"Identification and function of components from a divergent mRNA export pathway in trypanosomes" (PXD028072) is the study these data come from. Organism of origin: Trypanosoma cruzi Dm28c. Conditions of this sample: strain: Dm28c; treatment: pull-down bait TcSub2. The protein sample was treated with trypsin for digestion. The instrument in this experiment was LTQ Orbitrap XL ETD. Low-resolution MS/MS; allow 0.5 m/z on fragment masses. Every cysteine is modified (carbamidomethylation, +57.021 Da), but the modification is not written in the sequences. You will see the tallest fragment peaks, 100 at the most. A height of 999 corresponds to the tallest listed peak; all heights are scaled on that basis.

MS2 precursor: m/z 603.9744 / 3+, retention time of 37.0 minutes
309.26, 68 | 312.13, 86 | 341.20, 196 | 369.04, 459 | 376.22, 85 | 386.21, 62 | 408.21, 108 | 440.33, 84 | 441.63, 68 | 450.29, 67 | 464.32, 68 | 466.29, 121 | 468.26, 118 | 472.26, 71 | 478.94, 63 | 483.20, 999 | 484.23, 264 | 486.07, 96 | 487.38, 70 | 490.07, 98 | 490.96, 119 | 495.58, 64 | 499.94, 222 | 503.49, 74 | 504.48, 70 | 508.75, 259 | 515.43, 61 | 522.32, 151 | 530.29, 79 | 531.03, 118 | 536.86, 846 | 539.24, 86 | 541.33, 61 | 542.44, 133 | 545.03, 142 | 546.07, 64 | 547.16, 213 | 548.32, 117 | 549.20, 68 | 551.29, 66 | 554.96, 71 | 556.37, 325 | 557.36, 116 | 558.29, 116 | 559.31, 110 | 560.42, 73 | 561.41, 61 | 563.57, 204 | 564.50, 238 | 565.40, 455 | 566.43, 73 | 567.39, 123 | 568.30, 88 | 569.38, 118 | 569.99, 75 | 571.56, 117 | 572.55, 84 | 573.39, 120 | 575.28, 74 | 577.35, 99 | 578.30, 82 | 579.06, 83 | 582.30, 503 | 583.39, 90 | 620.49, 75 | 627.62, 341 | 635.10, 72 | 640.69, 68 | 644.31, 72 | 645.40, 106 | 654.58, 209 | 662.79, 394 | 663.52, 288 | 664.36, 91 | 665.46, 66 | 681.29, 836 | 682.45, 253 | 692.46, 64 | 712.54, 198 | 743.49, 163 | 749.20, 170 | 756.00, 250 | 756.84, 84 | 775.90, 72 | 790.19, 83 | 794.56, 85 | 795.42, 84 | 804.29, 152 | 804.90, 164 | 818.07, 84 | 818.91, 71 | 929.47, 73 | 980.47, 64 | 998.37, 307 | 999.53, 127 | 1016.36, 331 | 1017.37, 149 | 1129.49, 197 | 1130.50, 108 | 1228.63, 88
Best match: [Formyl]-SSPSVAKDDTLVVNGHR (long shot); else S[Formyl]SPSVAKDDTLVVNGHR (long shot); else SS[Formyl]PSVAKDDTLVVNGHR (long shot)
The peaks do not settle the modification site.
Peak assignments (top candidate): y4 = 483.20 | y15+++ = 536.86 | y6 = 681.29 | y5 = 582.30 | y3 or b4-H2O = 369.04 | b11++ = 565.40 | y12++ = 662.79 | y11++ = 627.62 | b10 = 1016.36 | b11-H2O++ = 556.37 | b10-H2O = 998.37 | y4 isotope = 484.23 | b10++ = 508.75 | y6 isotope = 682.45 | y14++ = 756.00 | y10++ = 563.57 | y13++ or b14-H2O++ = 712.54 | b11 = 1129.49 | y6++ = 341.20 | y15++ = 804.90 | b10 isotope = 1017.37 | b10-H2O isotope = 999.53 | b11 isotope = 1130.50 | b5 = 486.07 | y5 isotope = 583.39 | b12 = 1228.63 | y2 = 312.13